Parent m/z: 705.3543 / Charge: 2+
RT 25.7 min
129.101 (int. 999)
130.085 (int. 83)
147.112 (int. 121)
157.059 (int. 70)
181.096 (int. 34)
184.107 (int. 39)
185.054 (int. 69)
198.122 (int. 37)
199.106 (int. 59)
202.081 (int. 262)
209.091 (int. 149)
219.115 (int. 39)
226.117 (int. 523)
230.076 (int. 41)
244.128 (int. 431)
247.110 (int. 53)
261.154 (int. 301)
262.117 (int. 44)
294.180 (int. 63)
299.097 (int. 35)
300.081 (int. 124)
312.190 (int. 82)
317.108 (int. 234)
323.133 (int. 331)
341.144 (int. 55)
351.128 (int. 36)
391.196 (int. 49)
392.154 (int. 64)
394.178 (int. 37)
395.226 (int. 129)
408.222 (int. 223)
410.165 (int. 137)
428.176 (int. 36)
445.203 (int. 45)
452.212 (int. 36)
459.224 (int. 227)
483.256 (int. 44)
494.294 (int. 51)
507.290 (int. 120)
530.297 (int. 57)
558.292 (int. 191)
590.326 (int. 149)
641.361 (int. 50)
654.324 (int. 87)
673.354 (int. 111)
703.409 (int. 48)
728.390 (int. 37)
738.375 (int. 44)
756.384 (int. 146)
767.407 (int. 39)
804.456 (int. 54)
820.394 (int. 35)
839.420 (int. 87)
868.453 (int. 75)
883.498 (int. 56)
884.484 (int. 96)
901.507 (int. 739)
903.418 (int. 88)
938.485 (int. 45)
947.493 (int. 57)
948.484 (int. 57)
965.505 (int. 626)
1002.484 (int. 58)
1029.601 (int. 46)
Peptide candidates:
1. SNDKPTIM[Oxidation]VFNK (prob. 0.99)
Mods: oxidation on M8
Formula: C61H100N16O20S
Monoisotopic mass: 1408.7021 Da
Mass error: -5.7 ppm
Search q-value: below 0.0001
Source protein: GTPase HflX (hflX, A5FKR3)
Position in protein: 308-319
Residues the ladder does not order: S1-N2
Fragment assignments:
129.10,y1-H2O+
130.09,y1-NH3+
147.11,y1+
181.10,PT-H2O internal
185.05,b2-NH3+
199.11,PT internal
202.08,b2+
219.12,M[Oxidation]V-CO internal
230.08,ND internal
244.13,y2-NH3+
247.11,M[Oxidation]V internal
261.15,y2+
262.12,FN internal
294.18,PTI-H2O internal
299.10,b3-H2O+
300.08,b3-NH3+
312.19,PTI internal
317.11,b3+
391.20,y3-NH3+
394.18,M[Oxidation]VF internal
408.22,y3+
428.18,b4-NH3+
445.20,b4+
452.21,b8++
459.22,PTIM[Oxidation] internal
483.26,y8++
507.29,y4+
558.29,PTIM[Oxidation]V internal
590.33,y5-CH4SO+
654.32,y5+
673.35,p-CH4SO++
703.41,y6-CH4SO+
728.39,a7+
738.38,b7-H2O+
756.38,b7+
767.41,y6+
804.46,y7-CH4SO+
839.42,b8-CH4SO+
868.45,y7+
901.51,y8-CH4SO+
903.42,b8+
938.49,b9-CH4SO+
947.49,y8-H2O+
948.48,y8-NH3+
965.51,y8+
1002.48,b9+
1029.60,y9-CH4SO+

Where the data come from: The biological source of the sample is Flavobacterium johnsoniae UW101. Cleavage enzyme: trypsin. Spectra from Orbitrap Fusion Lumos.